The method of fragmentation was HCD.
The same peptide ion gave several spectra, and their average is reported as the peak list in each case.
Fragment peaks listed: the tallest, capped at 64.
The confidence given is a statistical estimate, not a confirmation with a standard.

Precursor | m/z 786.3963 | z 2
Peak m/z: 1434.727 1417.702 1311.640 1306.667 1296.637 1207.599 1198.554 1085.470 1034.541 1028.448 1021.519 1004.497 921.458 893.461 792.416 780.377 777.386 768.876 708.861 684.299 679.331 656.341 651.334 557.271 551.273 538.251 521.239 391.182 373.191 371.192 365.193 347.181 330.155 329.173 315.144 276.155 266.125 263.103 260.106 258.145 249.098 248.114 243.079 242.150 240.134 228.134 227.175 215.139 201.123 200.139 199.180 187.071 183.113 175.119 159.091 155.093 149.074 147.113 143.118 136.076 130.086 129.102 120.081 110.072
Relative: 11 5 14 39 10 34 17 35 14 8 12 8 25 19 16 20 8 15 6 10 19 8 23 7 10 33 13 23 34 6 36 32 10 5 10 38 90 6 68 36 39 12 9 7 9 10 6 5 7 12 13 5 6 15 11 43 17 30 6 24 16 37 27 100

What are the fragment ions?
| m/z | ion |
|---|---|
| 147.113 | y1 +K |
| 276.155 | y2 +E |
| 391.182 | y3 +D |
| 538.251 | y4 +F |
| 651.334 | y5 +I |
| 780.377 | y6 +E |
| 893.461 | y7 +I |
| 1021.519 | y8 +Q |
| 1207.599 | y9 +W |
| 1306.667 | y10 +V |
| 1434.727 | y11 +Q |
| 266.125 | b2 +HQ |
| 365.193 | b3 +V |
| 551.273 | b4 +W |
| 679.331 | b5 +Q |
| 792.416 | b6 +I |
| 921.458 | b7 +E |
| 1034.541 | b8 +I |
| 1296.637 | b10 +FD |
| 129.102 | y1-H2O |
| 130.086 | y1-NH3 |
| 258.145 | y2-H2O |
| 1004.497 | y8-NH3 |
| 1417.702 | y11-NH3 |
| 708.861 | y11-H2O²⁺ |
| 248.114 | b2-H2O |
| 249.098 | b2-NH3 |
| 347.181 | b3-H2O |
| 777.386 | parent-H2O²⁺ |
| 200.139 | internal-QV-CO |
| 228.134 | internal-QV |
| 242.150 | internal-QI |
| 263.103 | internal-FD |
| 315.144 | internal-WQ |
| 371.192 | internal-QIE |
| 557.271 | internal-WQIE |
| 110.072 | Imm-H |
| 120.081 | Imm-F |
| 159.091 | Imm-W |

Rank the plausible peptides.
HQVWQIEIFDEK
Confidence: very high, 99%

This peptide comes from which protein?
1,4-dihydroxy-2-naphthoyl-CoA hydrolase (menI, P77781), residues 111 to 122.

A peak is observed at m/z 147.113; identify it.
Assignment for m/z 147.113: y1, i.e. the last residue (K), charge 1+.